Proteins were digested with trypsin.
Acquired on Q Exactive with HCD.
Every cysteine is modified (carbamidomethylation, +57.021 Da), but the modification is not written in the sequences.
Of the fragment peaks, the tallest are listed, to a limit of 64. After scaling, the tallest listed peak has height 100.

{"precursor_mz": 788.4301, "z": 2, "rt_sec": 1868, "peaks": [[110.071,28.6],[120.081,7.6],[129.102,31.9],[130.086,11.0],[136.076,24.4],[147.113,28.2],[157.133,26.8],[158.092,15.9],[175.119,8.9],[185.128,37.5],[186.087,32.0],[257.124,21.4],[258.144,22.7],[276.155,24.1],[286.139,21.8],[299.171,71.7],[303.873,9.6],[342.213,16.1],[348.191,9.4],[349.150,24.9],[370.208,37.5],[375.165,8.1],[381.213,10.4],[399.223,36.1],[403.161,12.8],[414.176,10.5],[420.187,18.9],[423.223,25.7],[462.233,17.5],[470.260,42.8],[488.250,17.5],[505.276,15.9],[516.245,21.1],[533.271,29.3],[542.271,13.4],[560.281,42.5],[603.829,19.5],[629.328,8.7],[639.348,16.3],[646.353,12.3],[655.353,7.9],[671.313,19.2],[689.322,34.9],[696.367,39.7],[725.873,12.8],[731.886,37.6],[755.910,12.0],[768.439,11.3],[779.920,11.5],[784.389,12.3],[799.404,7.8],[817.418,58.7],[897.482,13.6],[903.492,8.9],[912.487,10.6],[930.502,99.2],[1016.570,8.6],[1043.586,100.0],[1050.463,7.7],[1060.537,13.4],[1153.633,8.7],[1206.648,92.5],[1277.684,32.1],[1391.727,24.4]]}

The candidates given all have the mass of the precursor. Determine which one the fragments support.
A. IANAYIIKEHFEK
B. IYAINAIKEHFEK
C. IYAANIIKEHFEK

It's A: IANAYIIKEHFEK.

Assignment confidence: very strong, 99%
Peaks accounted for: imm. H (110.071); imm. F (120.081); y1-18 (129.102); y1-17 (130.086); imm. Y (136.076); y1 (147.113); a2 (157.133); int. AN-28 (158.092); b2 (185.128); int. AN (186.087); int. ANA (257.124); y2-18 (258.144); y2 (276.155); b3 (299.171); a4 (342.213); int. AYI (348.191); int. NAY (349.150); b4 (370.208); int. EHF (414.176); int. ANAY (420.187); y3 (423.223); int. NAYI (462.233); a5 (505.276); b5-17 (516.245); b5 (533.271); y4-18 (542.271); y4 (560.281); y9^2 (603.829); b6-17 (629.328); y10^2 (639.348); b6 (646.353); y5-18 (671.313); y5 (689.322); y11^2 (696.367); y12^2 (731.886); precursor-17^2 (779.920); y6-18 (799.404); y6 (817.418); y7-18 (912.487); y7 (930.502); b9 (1016.570); y8 (1043.586); b10 (1153.633); y9 (1206.648); y10 (1277.684); y11 (1391.727)